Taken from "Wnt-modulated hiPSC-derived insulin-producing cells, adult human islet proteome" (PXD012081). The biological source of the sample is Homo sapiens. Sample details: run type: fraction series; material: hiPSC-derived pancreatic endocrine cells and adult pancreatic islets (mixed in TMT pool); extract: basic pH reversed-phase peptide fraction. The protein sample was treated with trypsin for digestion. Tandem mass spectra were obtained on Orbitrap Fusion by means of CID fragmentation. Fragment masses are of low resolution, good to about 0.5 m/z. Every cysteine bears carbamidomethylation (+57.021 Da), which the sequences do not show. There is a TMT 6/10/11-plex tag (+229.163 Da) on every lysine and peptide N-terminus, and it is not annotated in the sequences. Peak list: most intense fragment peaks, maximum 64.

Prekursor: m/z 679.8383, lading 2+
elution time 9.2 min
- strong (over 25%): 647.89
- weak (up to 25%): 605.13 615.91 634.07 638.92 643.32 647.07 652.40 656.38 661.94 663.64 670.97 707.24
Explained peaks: 652.40 [y3], 707.24 [b4], 670.97 [precursor-18(2+)]
Sequence: M(ox)QSDM(ox)EK, 0.60
Observed mass: 1357.662 Da